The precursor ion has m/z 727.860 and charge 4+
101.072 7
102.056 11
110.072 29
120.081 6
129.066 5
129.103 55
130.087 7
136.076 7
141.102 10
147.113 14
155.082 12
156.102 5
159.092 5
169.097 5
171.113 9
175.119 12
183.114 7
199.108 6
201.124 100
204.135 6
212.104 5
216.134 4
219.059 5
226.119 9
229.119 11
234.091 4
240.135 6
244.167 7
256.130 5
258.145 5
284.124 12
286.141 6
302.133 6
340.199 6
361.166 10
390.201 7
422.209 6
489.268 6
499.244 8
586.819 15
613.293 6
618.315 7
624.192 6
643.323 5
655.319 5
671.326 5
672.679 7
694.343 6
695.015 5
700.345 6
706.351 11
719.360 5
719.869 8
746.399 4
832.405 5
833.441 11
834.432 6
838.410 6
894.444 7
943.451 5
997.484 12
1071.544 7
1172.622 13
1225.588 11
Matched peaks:
- immonium Q, 101.072
- immonium E, 102.056
- immonium H, 110.072
- y(1)-H2O+, 129.103
- y(1)-NH3+, 130.087
- y(1)+, 147.113
- int(PG), 155.082
- int(IG), 171.113
- a(2)+, 201.124
- int(PN), 212.104
- int(SK), 216.134
- b(2)+, 229.119
- a(3)+, 258.145
- int(PGE), 284.124
- b(3)+, 286.141
- int(PNK), 340.199
- y(4)+, 390.201
- y(5)+, 489.268
- y(11)++, 586.819
- b(12)++, 613.293
- y(6)+, 618.315
- y(13)-NH3++, 671.326
- y(14)-H2O++, 719.360
- y(14)-NH3++, 719.869
- y(7)+, 746.399
- y(8)+, 833.441
- y(11)+, 1172.622
- b(12)+, 1225.588
Leading candidate: DIGSSSKDHLQGLDPGEPNKSKEVGGEK (prob. 0.90)
Modified residues: none | Organism: Homo sapiens | Neutral mass: 2907.411 Da | Order taken from the database: D1-I2, S4-G12, L13-E17, P18-K20, G25-E27

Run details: The sample was prepared from Homo sapiens. Sample details: material: peripheral blood mononuclear cells; treatment: inflammatory stimulation; extract: nuclear proteins; method: Q Exactive LC-MS/MS. The enzyme used for digestion was trypsin. Fragmentation by HCD.